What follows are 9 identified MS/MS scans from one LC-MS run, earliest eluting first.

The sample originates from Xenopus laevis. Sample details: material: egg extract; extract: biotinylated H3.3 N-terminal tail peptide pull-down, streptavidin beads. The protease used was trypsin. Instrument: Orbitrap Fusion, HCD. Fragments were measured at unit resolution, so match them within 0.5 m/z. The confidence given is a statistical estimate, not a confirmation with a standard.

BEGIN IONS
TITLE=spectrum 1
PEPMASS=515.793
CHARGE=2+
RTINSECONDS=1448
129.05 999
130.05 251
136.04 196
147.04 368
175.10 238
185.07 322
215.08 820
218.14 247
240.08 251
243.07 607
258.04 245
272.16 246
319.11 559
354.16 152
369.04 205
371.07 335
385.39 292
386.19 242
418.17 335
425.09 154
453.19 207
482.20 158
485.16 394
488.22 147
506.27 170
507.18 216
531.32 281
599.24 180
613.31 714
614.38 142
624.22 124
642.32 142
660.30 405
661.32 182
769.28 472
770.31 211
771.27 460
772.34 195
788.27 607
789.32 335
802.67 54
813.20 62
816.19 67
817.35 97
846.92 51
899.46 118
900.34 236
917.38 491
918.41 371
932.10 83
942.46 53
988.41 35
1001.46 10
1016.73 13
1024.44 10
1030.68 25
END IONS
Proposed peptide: IEQELVTAK
How sure: very high
Peaks accounted for:
* 129.05 = y1-H2O
* 147.04 = y1
* 215.08 = a2
* 218.14 = y2
* 243.07 = b2
* 319.11 = y3
* 354.16 = b3-NH3
* 371.07 = b3
* 418.17 = y4
* 482.20 = b4-H2O
* 531.32 = y5
* 613.31 = b5
* 614.38 = b5 M+1
* 642.32 = y6-H2O
* 660.30 = y6
* 661.32 = y6 M+1
* 788.27 = y7
* 789.32 = y7 M+1
* 813.20 = b7
* 899.46 = y8-H2O
* 900.34 = y8-NH3
* 917.38 = y8
* 918.41 = y8 M+1

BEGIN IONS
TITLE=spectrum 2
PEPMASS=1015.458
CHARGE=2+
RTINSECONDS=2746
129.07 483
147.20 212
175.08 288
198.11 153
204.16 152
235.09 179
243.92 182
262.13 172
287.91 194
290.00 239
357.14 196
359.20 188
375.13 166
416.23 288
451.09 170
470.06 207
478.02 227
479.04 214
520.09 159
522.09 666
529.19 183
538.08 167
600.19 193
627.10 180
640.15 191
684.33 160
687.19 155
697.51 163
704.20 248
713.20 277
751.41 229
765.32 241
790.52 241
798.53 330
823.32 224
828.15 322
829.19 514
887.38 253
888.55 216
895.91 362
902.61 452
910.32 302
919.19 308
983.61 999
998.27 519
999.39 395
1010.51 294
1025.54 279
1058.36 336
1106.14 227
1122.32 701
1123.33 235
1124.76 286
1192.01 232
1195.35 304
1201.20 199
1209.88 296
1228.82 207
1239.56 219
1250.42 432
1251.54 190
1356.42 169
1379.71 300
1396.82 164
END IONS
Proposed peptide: SAEYSIEKPMEIM(+15.99)DQDK
How sure: high
Peaks accounted for:
* 129.07 = y1-H2O
* 147.20 = y1
* 262.13 = y2
* 287.91 = b3
* 451.09 = b4
* 520.09 = b5-H2O
* 538.08 = b5
* 765.32 = y6
* 790.52 = y13^2
* 1025.54 = y8
* 1122.32 = y9
* 1123.33 = y9 M+1
* 1250.42 = y10
* 1251.54 = y10 M+1
* 1379.71 = y11

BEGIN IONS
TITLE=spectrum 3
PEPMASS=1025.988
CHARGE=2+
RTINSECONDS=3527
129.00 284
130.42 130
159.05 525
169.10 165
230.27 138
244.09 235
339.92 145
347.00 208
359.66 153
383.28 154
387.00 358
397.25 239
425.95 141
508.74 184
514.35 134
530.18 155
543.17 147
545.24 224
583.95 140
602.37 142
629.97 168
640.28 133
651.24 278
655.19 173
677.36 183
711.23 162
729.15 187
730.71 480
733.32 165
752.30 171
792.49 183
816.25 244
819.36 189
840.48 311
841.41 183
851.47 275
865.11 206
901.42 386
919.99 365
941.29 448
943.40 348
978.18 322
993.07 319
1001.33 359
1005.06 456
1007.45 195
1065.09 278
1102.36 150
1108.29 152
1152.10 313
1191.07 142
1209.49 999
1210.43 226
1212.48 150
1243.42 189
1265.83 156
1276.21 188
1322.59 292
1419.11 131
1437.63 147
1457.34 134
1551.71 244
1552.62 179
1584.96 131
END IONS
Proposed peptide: AEWINDIGSASSSSTGNNIK
How sure: high
Peaks accounted for:
* 129.00 = y1-H2O
* 159.05 = imm(W)
* 387.00 = b3
* 545.24 = y5
* 711.23 = b6-H2O
* 729.15 = b6
* 733.32 = y7
* 1209.49 = y13
* 1210.43 = y13 M+1
* 1322.59 = y14
* 1437.63 = y15
* 1551.71 = y16
* 1552.62 = y16 M+1

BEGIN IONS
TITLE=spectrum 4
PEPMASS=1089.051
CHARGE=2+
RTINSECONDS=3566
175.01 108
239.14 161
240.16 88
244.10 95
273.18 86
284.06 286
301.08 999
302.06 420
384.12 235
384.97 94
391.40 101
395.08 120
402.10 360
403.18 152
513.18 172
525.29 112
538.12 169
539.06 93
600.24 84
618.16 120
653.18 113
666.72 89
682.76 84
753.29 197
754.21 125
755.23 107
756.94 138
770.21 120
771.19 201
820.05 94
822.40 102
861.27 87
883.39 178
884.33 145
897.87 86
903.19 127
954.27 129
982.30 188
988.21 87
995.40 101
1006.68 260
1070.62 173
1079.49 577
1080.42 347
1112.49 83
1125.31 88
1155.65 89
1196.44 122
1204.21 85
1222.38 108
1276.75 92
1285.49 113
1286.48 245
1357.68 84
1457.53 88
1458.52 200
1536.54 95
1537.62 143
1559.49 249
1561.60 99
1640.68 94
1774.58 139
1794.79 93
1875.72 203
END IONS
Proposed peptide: FVHEKEIVAEDDQVFLMK
How sure: very high
Peaks accounted for:
* 384.12 = b3
* 513.18 = b4
* 538.12 = y4
* 753.29 = b6-NH3
* 754.21 = b6-NH3 M+1
* 770.21 = b6
* 883.39 = b7
* 897.87 = y15^2
* 995.40 = y8
* 1536.54 = y13

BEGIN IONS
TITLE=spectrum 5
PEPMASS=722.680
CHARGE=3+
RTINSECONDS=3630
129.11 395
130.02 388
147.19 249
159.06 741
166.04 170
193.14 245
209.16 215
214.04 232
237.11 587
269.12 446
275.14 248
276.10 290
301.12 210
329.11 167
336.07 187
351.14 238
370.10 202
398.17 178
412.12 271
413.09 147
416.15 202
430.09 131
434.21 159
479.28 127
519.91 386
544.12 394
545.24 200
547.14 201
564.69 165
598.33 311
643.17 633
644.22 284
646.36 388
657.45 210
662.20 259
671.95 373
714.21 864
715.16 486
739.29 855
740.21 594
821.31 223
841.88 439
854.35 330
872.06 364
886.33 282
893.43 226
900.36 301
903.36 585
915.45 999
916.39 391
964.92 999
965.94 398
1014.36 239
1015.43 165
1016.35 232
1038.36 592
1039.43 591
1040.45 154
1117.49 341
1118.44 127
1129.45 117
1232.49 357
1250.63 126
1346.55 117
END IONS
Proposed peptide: HMFQVAWNNPSDPYKGFK
How sure: very high
Peaks accounted for:
* 159.06 = imm(W)
* 269.12 = b2
* 276.10 = y2-H2O
* 351.14 = y3
* 370.10 = y6^2
* 416.15 = b3
* 479.28 = y4
* 519.91 = y9^2
* 544.12 = b4
* 564.69 = b9^2
* 643.17 = b5
* 644.22 = b5 M+1
* 714.21 = b6 or b12^2
* 739.29 = y6
* 854.35 = y7
* 900.36 = b7
* 1014.36 = b8
* 1015.43 = b8 M+1
* 1038.36 = y9

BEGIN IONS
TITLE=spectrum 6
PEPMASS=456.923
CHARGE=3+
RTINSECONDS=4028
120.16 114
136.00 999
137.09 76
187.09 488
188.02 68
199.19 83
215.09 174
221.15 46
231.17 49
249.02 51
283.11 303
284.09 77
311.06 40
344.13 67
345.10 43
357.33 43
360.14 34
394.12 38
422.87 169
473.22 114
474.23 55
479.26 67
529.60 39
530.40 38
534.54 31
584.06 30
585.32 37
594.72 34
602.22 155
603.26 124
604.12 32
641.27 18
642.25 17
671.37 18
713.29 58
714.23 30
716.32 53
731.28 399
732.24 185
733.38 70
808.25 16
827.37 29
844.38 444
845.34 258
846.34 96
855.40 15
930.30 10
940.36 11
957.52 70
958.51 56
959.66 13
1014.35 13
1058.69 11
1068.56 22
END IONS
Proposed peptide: YFTIIEELRGK
How sure: very high
Peaks accounted for:
* 120.16 = imm(F)
* 136.00 = imm(Y)
* 187.09 = y2-NH3
* 283.11 = a2
* 311.06 = b2
* 360.14 = y3
* 394.12 = b3-H2O
* 422.87 = y7^2
* 473.22 = y4
* 479.26 = y8^2
* 602.22 = y5
* 713.29 = y6-H2O
* 714.23 = y6-H2O M+1
* 731.28 = y6
* 732.24 = y6 M+1
* 827.37 = y7-NH3
* 844.38 = y7
* 845.34 = y7 M+1
* 957.52 = y8

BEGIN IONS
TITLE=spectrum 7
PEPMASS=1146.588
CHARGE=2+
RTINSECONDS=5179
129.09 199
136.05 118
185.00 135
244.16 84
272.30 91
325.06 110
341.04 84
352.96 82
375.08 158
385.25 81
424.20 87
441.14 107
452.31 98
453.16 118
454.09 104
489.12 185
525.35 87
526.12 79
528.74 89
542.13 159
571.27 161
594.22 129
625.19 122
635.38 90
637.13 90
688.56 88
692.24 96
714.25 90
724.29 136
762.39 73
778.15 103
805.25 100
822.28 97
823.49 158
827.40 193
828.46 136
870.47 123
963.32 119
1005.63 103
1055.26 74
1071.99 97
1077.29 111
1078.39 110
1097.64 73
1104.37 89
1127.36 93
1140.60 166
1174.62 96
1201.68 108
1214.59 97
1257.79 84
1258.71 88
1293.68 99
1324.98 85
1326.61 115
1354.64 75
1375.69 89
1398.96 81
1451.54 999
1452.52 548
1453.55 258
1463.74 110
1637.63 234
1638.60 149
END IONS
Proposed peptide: ALAQTGISVPSYYNPAAVNPMK
How sure: high
Peaks accounted for:
* 129.09 = y1-H2O
* 136.05 = imm(Y)
* 185.00 = b2
* 375.08 = y3
* 489.12 = y4
* 542.13 = b6
* 571.27 = y5-NH3
* 714.25 = a8
* 724.29 = b8-H2O
* 823.49 = b9-H2O
* 827.40 = y8
* 1104.37 = y10
* 1354.64 = y12
* 1451.54 = y13
* 1452.52 = y13 M+1
* 1637.63 = y15
* 1638.60 = y15 M+1

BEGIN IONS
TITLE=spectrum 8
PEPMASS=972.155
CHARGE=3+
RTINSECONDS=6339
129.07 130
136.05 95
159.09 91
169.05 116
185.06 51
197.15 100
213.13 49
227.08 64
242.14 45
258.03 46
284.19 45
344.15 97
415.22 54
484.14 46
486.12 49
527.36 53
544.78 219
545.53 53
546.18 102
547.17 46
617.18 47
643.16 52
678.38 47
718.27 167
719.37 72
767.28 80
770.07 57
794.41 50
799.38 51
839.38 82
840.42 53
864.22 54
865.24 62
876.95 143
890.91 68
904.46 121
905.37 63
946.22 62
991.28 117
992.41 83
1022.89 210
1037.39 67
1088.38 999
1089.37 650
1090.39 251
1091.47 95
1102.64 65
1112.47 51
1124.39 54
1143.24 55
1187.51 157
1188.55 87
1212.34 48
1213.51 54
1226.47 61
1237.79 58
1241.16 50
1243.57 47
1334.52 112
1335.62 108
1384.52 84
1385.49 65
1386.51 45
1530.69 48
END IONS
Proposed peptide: LKNPEWAPDFGEPVFVPSWGATVSGAR
How sure: high
Peaks accounted for:
* 159.09 = imm(W)
* 227.08 = b4^2
* 242.14 = b2
* 544.78 = y11^2
* 643.16 = y7-H2O
* 718.27 = y8
* 719.37 = y8 M+1
* 839.38 = b7
* 840.42 = b7 M+1
* 864.22 = b15^2
* 904.46 = y9
* 905.37 = y9 M+1
* 991.28 = y10
* 992.41 = y10 M+1
* 1088.38 = y11
* 1089.37 = y11 M+1
* 1187.51 = y12
* 1188.55 = y12 M+1
* 1213.51 = b22^2
* 1334.52 = y13
* 1335.62 = y13 M+1
* 1384.52 = b12
* 1385.49 = b12 M+1
* 1530.69 = y15

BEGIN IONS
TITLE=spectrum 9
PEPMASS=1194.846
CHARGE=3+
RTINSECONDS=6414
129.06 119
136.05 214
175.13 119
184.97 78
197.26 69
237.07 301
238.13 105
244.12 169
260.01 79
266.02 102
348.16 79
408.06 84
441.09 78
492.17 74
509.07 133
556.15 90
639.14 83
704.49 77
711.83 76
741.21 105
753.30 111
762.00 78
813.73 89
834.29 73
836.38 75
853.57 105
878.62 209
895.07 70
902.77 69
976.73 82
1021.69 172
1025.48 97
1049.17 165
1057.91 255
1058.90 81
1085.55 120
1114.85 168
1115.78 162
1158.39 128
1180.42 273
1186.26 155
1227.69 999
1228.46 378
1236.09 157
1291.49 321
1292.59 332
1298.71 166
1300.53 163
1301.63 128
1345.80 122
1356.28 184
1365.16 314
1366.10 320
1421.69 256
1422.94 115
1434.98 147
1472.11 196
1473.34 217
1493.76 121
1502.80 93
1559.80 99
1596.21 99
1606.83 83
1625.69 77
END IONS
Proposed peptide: TYEDMTLEELEDNEDEFGEEDERAIELYR
How sure: high
Peaks accounted for:
* 136.05 = imm(Y)
* 175.13 = y1
* 237.07 = a2
* 509.07 = b4
* 711.83 = y11^2
* 741.21 = b6
* 836.38 = b7-H2O
* 878.62 = y14^2
* 1025.48 = y25^3
* 1057.91 = y17^2 or y26-H2O^3
* 1114.85 = y18^2
* 1236.09 = y20^2
* 1291.49 = y21-H2O^2
* 1300.53 = y21^2
* 1356.28 = y22-H2O^2
* 1365.16 = y22^2
* 1421.69 = y23^2
* 1472.11 = y24^2